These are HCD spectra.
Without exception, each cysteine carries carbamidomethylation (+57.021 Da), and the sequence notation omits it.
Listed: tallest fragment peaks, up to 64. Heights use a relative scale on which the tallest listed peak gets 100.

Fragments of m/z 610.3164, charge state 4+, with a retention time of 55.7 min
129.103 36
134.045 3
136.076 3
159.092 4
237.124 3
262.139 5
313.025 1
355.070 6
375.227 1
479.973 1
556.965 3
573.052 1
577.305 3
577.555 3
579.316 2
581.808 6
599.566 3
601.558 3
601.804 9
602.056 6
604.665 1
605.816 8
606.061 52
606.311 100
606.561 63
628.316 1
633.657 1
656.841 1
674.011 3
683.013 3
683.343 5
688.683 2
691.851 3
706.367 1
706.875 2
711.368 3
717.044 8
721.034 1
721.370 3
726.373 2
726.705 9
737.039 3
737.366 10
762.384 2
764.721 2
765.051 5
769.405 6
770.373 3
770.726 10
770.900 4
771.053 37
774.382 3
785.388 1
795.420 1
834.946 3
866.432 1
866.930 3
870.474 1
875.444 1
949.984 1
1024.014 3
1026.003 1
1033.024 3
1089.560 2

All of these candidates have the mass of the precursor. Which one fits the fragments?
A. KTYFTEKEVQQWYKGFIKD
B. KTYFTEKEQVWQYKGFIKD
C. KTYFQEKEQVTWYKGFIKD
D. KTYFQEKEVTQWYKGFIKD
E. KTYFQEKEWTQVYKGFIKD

A

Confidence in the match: 99%
Peaks accounted for: 606.311 is precursor-NH3^4+ isotope, 606.561 is precursor-NH3^4+ 2nd isotope, 606.061 is precursor-NH3^4+, 770.726 is y18^3+, 605.816 is precursor-H2O^4+, 262.139 is y2, 683.343 is b11-NH3^2+, 770.900 is y12^2+, 159.092 is immonium W, 1024.014 is b16-NH3^2+, 834.946 is y13^2+, 737.039 is y17^3+, 556.965 is y13^3+, 770.373 is b6, 136.076 is immonium Y, 134.045 is y1, 691.851 is b11^2+, 579.316 is y5, 726.373 is b17^3+, 688.683 is b16^3+, 762.384 is y12-NH3^2+, 870.474 is y7, 866.432 is b13^2+, 949.984 is y15^2+, 633.657 is y15^3+, 656.841 is y10^2+, 706.367 is y11^2+, 375.227 is y3